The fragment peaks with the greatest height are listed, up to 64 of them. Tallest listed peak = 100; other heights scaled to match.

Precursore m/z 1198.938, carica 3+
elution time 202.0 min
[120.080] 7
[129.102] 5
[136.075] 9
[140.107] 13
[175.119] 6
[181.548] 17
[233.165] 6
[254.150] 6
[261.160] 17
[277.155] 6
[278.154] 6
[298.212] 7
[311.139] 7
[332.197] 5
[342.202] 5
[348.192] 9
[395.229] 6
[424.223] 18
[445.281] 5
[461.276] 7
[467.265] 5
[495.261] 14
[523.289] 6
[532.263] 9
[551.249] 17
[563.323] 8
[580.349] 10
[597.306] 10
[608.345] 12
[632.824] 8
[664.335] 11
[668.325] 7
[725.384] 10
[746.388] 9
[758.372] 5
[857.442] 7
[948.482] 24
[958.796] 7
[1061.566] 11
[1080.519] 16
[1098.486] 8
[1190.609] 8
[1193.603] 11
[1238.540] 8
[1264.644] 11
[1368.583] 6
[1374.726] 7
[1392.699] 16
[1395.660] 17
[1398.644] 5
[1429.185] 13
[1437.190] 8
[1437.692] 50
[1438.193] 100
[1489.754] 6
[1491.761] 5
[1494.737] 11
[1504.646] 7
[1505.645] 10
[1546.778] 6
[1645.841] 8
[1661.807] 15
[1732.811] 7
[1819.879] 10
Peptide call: LFYLALPPTVYEAVTK[+57.0215]NIHESC[+57.0215]MSQIGWNR - doubtful, 30%; else none of these - leaning, 70%
Observed mass: 3593.792 Da
Fragment annotation: y(1)+ = 175.119; y(4)+ = 532.263; y(10)+ = 1238.540; y(12)+ = 1504.646; y(24)++ = 1437.692; b(2)+ = 261.160; b(3)+ = 424.223; b(5)+ = 608.345; y(24)-NH3++ = 1429.185; a(2)+ = 233.165; a(5)+ = 580.349; int LAL = 298.212; int YLA = 348.192; int PPTV = 395.229; int YLAL = 461.276; int FYLA = 495.261; imm F = 120.080; imm Y = 136.075; y(24)++ isotope = 1438.193; y(12)+ isotope = 1505.645

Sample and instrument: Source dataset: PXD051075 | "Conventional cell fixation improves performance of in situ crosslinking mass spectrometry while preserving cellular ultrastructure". Species in the dataset: Escherichia coli and Homo sapiens. The peptides result from digestion with trypsin. MS instrument: Orbitrap Eclipse | fragmentation: HCD.